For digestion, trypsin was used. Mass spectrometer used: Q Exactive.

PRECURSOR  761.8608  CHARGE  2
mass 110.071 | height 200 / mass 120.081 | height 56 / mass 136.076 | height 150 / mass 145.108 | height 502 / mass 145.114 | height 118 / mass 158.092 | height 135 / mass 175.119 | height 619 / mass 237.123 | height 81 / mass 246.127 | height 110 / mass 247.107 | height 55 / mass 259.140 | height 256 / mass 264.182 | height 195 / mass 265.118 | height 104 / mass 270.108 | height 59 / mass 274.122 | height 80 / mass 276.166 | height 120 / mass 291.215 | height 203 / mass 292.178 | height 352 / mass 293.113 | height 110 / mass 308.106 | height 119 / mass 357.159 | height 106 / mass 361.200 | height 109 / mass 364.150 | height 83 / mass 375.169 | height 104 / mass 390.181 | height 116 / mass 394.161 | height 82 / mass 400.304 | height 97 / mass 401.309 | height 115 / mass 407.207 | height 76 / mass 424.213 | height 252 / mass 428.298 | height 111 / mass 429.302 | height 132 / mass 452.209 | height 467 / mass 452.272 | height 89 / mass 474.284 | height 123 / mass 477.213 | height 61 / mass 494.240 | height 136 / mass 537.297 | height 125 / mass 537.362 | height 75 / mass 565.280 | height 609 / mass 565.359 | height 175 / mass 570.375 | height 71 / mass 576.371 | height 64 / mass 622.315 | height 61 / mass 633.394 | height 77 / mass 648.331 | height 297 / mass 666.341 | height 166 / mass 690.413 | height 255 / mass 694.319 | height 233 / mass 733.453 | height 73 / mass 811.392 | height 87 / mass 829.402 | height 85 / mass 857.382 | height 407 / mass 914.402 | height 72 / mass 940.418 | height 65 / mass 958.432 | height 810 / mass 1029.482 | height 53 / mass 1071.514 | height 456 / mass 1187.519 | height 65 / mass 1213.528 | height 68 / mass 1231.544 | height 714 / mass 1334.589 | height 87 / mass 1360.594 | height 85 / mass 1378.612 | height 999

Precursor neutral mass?
M = (m/z − 1.00728) × 2 = 1521.707 Da.

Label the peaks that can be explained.
1231.544,y10
175.119,y1
565.280,y5
145.108,tag ion
452.209,b2
1071.514,y9
857.382,y7
292.178,b1
648.331,b4-H2O
259.140,y2-NH3
424.213,a2
694.319,y6
264.182,a1
666.341,b4
136.076,immonium Y
494.240,y4
158.092,y1-NH3
537.297,a3
276.166,y2
390.181,y3-NH3
293.113,internal YE
246.127,internal C(+57.02)L-CO
357.159,internal C(+57.02)LT-H2O
265.118,internal TY
375.169,internal C(+57.02)LT
811.392,b5-H2O
829.402,b5
364.150,internal YEA
394.161,internal TYE
237.123,internal TY-CO
274.122,internal C(+57.02)L
407.207,y3
1213.528,y10-H2O
477.213,y4-NH3
120.081,immonium F
247.107,internal TY-H2O
1029.482,b7

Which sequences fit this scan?
(+144.10)-FC(+57.02)LTYEASMTR (99%)

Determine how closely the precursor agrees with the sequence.
The error is -0.5 ppm, given a calculated m/z of 761.8612.

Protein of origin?
Carnitine O-palmitoyltransferase 1, liver isoform (Cpt1a, P97742), residues 585 to 595 (shared; other genes: 1).